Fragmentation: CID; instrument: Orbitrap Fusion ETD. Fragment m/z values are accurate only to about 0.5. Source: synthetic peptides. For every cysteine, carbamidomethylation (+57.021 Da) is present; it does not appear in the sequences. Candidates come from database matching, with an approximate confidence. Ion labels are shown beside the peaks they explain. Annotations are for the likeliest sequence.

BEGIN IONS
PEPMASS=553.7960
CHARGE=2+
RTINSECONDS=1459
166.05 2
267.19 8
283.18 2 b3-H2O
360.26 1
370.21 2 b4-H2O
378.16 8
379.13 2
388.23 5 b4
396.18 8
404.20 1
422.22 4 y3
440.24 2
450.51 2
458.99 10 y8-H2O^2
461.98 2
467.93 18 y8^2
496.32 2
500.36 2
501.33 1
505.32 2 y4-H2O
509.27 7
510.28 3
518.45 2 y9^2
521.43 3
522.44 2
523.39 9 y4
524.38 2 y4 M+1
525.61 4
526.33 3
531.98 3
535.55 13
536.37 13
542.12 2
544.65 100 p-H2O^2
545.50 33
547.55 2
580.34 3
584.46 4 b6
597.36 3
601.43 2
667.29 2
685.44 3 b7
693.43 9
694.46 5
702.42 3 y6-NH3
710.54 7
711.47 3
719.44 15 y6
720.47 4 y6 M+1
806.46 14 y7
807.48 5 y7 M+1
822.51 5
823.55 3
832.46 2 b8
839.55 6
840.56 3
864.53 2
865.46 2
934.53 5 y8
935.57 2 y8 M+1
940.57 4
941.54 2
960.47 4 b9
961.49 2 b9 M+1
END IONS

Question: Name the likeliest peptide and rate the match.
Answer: ATQSPVTFQK
How sure: 99%
Alternatives: -

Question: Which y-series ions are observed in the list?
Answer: y3, y4, y6, y7, y8 and y9.